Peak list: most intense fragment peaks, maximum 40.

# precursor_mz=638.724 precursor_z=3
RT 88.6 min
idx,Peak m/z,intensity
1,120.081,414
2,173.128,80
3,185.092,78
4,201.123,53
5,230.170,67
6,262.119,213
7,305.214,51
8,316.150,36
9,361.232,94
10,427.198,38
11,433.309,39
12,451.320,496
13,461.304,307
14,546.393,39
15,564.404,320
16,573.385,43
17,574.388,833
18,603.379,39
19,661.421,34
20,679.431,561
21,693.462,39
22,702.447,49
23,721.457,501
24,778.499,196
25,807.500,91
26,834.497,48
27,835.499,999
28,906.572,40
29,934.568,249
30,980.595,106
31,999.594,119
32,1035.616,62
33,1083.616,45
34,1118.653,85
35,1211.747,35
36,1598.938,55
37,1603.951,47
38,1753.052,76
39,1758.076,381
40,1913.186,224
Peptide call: [TMTpro]-GVIFNVTTVDLK[TMTpro] [99%]
Chemical formula: C76[13C]14H150N16[15N]4O24; Explained intensity: 80%; Protein's organism: Rattus norvegicus; Observed mass: 1913.150 Da; Residues the ladder does not order: G1-V2
Ions assigned: imm. F = 120.081 | int VT-CO = 173.128 | int VT = 201.123 | int FN = 262.119 | intact tag = 305.214 | int TVD = 316.150 | a2 = 433.309 | y1 = 451.320 | b2 = 461.304 | a3 = 546.393 | y2 = 564.404 | b3 = 574.388 | y3-H2O = 661.421 | y3 = 679.431 | a4 = 693.462 | b4 = 721.457 | y4 = 778.499 | a5 = 807.500 | b5 = 835.499 | a6 = 906.572 | b6 = 934.568 | y6 = 980.595 | b7 = 1035.616 | b8-H2O = 1118.653

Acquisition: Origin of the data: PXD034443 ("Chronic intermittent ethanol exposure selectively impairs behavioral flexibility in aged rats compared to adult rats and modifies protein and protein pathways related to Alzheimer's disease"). The sample was taken from Rattus norvegicus. The enzyme used for digestion was trypsin. Analysis was carried out on Q Exactive HF.